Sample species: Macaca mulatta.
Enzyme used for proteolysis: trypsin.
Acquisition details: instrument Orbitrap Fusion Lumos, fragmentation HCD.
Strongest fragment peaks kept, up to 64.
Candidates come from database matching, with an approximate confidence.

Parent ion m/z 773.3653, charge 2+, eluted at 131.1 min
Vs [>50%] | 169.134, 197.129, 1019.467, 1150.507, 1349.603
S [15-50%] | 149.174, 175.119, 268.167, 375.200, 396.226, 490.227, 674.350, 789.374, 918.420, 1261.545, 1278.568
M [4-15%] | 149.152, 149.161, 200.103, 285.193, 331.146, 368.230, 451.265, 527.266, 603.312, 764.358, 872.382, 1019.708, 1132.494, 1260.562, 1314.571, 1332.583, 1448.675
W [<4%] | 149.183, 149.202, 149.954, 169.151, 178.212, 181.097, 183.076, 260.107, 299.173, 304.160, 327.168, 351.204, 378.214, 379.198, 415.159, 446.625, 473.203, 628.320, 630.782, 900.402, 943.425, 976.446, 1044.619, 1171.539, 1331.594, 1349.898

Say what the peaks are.
- 175.119: y1
- 304.160: y2
- 375.200: y3
- 490.227: y4
- 603.312: y5
- 674.350: y6
- 789.374: y7
- 918.420: y8
- 1019.467: y9
- 1150.507: y10
- 1278.568: y11
- 1349.603: y12
- 1448.675: y13
- 197.129: b2
- 268.167: b3
- 396.226: b4
- 527.266: b5
- 628.320: b6
- 872.382: b8
- 943.425: b9
- 1171.539: b11
- 473.203: y4-NH3
- 900.402: y8-H2O
- 1132.494: y10-H2O
- 1260.562: y11-H2O
- 1261.545: y11-NH3
- 630.782: y11-H2O++
- 1331.594: y12-H2O
- 1332.583: y12-NH3
- 378.214: b4-H2O
- 379.198: b4-NH3
- 169.134: a2
- 368.230: a4
- 764.358: p-H2O++
- 200.103: internal-AQ
- 260.107: internal-QM
- 299.173: internal-VAQ
- 331.146: internal-AQM

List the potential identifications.
PVAQMTEDAIDAER
Confidence: 99%
Close rivals: none found

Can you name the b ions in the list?
b2, b3, b4, b5, b6, b8, b9 and b11.

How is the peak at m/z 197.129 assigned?
The ion observed at m/z 197.129 is b2. It represents the first 2 residues (PV), charge 1+.

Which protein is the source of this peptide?
Complement C3 (C3, H9EXI6), residues 986 to 999; the same sequence is also encoded elsewhere (other genes: 1).